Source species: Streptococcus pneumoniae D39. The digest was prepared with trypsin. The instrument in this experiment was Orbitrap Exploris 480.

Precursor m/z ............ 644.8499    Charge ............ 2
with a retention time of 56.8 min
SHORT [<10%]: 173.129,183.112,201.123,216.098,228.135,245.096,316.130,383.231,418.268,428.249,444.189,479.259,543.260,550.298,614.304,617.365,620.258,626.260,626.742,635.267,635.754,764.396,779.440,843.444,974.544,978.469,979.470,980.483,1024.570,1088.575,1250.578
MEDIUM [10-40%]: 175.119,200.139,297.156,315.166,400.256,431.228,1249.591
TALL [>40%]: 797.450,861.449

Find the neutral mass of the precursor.
By the relation M = (m/z − 1.00728) × 2, M is 1287.685 Da.

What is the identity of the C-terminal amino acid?
It is lysine (K).

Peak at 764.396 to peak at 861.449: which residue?
A gap of 97.053 fits proline (P), residue mass 97.053.

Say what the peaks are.
418.268 (y4+); 617.365 (y6+); 764.396 (y7+); 861.449 (y8+); 431.228 (y8++); 1088.575 (y10+); 201.123 (b2+); 315.166 (b3+); 428.249 (b4+); 400.256 (y4-H2O+); 797.450 (y8-CH4SO+); 843.444 (y8-H2O+); 479.259 (y9-NH3++); 183.112 (b2-H2O+); 297.156 (b3-H2O+); 173.129 (a2+); 200.139 (internal-NI-CO); 216.098 (internal-TN); 228.135 (internal-NI); 245.096 (internal-PM[Oxidation]); 316.130 (internal-PM[Oxidation]A); 444.189 (internal-PM[Oxidation]AQ); 543.260 (internal-PM[Oxidation]AQV)

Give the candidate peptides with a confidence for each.
VTNIPM[Oxidation]AQVATK
Estimated confidence: 99%

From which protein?
Carbamoyl phosphate synthase large chain (carB, Q04K48), residues 847 to 858.

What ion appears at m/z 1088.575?
Ion: y10+. m/z: 1088.575. Corresponds to the last 10 residues (NIPMAQVATK), charge 1+.